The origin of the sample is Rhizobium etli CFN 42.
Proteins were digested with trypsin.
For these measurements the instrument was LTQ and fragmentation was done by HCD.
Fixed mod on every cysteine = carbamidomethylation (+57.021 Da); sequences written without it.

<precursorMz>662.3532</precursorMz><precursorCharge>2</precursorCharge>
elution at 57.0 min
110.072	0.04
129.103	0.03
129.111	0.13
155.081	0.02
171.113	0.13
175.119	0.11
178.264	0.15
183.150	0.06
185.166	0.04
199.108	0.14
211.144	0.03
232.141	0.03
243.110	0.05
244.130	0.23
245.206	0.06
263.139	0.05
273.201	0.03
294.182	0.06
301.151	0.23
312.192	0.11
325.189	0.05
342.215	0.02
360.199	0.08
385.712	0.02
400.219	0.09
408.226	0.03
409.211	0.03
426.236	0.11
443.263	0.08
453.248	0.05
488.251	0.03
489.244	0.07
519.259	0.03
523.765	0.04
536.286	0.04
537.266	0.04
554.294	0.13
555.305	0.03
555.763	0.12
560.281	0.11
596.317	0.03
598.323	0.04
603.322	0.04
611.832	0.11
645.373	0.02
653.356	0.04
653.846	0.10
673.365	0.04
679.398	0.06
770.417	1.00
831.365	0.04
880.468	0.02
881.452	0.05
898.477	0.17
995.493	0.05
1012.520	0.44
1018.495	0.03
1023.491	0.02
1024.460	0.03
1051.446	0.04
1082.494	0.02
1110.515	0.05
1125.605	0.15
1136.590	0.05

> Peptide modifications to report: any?
The answer is no.

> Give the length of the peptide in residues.
Number of residues: 12.

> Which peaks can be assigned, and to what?
175.12: y1, 232.14: y2, 360.20: y3, 489.24: y4, 560.28: y5, 673.37: y6, 770.42: y7, 385.71: y7^2, 898.48: y8, 1012.52: y9, 1125.61: y10, 611.83: y11^2, 199.11: b2, 312.19: b3, 426.24: b4, 554.29: b5, 880.47: y8-H2O, 881.45: y8-NH3, 995.49: y9-NH3, 603.32: y11-NH3^2, 294.18: b3-H2O, 408.23: b4-H2O, 409.21: b4-NH3, 536.29: b5-H2O, 537.27: b5-NH3, 171.11: a2, 653.36: precursor-H2O^2, 653.85: precursor-NH3^2, 183.15: int PI-CO, 211.14: int PI, 243.11: int NQ, 325.19: int PIN, 453.25: int PINQ

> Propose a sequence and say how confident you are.
#1 TPINQPIAEQGR | almost certain, 99%